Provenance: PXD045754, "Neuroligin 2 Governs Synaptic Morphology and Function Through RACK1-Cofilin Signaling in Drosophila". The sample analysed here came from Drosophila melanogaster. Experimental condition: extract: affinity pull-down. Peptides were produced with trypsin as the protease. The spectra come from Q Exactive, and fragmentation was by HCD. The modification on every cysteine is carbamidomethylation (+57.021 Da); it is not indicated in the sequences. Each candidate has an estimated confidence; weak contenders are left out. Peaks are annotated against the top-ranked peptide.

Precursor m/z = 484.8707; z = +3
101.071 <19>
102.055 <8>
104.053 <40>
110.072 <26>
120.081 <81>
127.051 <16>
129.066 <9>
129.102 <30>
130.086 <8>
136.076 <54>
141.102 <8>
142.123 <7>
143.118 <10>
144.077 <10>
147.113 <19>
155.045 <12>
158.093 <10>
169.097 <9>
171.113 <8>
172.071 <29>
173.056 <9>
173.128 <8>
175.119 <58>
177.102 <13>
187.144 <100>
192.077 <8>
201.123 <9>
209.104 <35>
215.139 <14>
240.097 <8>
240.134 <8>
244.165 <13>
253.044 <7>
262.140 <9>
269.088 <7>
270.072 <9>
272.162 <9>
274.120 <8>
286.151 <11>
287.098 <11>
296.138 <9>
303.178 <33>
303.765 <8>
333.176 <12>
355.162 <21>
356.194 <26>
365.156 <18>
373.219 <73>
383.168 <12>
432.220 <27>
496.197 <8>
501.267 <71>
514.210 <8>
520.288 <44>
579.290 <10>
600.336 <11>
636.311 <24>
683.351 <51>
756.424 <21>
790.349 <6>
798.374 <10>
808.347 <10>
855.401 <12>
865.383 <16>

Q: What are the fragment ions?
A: 101.071 immonium Q | 102.055 immonium E | 104.053 immonium M | 110.072 immonium H | 120.081 immonium F | 158.093 y1-NH3 | 175.119 y1 | 209.104 b2 | 286.151 y2-NH3 | 296.138 b3 | 303.178 y2 | 365.156 b4-H2O | 383.168 b4 | 432.220 y3 | 496.197 b5-H2O | 514.210 b5 | 579.290 y4 | 636.311 y5 | 790.349 y7-H2O

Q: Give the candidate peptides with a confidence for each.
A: AHSSMMGDGFEQR (confidence 99%)
Likely also present: NGDYFPTR (2+, m/z 485.22): 172.071 b2 | 287.098 b3 | 373.219 y3 | 520.288 y4 | 683.351 y5 | 798.374 y6 | 855.401 y7